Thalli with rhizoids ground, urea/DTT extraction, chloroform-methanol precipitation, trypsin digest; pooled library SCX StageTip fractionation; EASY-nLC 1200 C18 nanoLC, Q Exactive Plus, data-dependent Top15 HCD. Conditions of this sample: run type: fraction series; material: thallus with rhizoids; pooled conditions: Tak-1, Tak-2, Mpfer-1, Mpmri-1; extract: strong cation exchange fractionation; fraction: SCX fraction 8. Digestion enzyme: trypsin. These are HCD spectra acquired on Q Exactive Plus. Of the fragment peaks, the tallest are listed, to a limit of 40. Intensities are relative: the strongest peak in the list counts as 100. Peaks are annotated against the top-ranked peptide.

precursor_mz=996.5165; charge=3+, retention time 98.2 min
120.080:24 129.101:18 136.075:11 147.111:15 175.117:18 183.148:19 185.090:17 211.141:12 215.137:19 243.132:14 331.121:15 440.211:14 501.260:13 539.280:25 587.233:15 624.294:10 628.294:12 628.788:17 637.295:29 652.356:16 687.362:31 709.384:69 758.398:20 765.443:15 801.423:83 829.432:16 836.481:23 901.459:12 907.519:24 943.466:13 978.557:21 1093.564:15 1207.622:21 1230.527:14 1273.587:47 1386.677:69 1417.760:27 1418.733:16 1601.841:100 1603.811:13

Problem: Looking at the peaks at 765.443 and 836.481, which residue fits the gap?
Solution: Difference 71.038, in line with alanine (A) (residue mass 71.037).

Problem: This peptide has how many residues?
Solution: The peptide has 30 residues.

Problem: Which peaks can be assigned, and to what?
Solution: 147.111 y_1+ +K | 539.280 y_5+ | 652.356 y_6+ +I | 765.443 y_7+ +L | 836.481 y_8+ +A | 907.519 y_9+ +A | 978.557 y_10+ +A | 1093.564 y_11+ +D | 1207.622 y_12+ +N | 1417.760 y_14+ +PL | 709.384 y_14++ | 1601.841 y_16+ +PS | 801.423 y_16++ | 501.260 b_5+ | 687.362 b_7+ +SV | 758.398 b_8+ +A | 829.432 b_9+ +A | 943.466 b_10+ +N | 1273.587 b_13+ +TND | 637.295 b_13++ | 1386.677 b_14+ +I | 129.101 y_1-H2O+ | 628.294 b_13-H2O++ | 628.788 b_13-NH3++ | 183.148 internal-IP-CO | 185.090 internal-PS | 211.141 internal-IP | 331.121 internal-TND | 440.211 internal-NDIP | 624.294 internal-PSPLND | 120.080 imm(F)

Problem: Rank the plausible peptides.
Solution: KDGTVSVAANTNDIPSPLNDAAALISSFAK
How sure: confident, 99%

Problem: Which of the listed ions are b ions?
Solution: b5, b7, b8, b9, b10, b13 and b14.

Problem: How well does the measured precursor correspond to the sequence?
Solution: A theoretical m/z of 996.5155 puts the error at +1.0 ppm.

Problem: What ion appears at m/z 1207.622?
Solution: m/z 1207.622: y_12+, the last 12 residues (NDAAALISSFAK), charge 1+.

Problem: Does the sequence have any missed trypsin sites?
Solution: 1 altogether: after K1.